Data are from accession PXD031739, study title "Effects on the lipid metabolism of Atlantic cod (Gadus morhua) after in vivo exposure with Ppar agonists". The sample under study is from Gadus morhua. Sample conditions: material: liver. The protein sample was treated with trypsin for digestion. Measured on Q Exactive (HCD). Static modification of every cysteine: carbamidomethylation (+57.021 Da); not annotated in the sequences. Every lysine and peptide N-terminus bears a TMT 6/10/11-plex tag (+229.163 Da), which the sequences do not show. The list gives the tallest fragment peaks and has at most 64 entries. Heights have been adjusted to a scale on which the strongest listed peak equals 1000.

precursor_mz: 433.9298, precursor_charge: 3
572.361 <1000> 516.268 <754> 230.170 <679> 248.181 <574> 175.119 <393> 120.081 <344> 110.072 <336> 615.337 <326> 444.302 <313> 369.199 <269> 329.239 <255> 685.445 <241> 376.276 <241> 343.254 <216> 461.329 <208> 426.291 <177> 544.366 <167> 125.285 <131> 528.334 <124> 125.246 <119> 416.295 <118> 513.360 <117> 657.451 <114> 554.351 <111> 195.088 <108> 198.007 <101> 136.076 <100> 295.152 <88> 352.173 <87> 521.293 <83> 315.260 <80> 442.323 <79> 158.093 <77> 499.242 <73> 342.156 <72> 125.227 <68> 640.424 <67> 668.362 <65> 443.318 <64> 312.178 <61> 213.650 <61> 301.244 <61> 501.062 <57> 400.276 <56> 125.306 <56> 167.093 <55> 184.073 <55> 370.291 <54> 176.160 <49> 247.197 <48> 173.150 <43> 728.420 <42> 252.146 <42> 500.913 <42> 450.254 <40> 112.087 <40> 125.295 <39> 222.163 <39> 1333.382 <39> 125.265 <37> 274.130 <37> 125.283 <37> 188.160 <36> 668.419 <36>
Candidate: LTQIVFGHR - very high
Molecular formula: C57[13C]4H99N16[15N]O14
Protein's organism: Gadus morhua
Neutral mass: 1298.768 Da
Residues the ladder does not order: none
Fragment matches: 110.07 = H immonium, 112.09 = R-17 immonium, 120.08 = F immonium, 158.09 = y1-17, 167.09 = internal GH-28, 175.12 = y1, 195.09 = internal GH, 230.17 = intact tag, 295.15 = y2-17, 312.18 = y2, 315.26 = a1, 342.16 = internal FGH, 343.25 = b1, 352.17 = y3-17, 369.20 = y3, 426.29 = b2-18, 444.30 = b2, 499.24 = y4-17, 516.27 = y4, 544.37 = a3, 554.35 = b3-18, 572.36 = b3, 615.34 = y5, 657.45 = a4, 668.42 = b4-17, 685.45 = b4, 728.42 = y6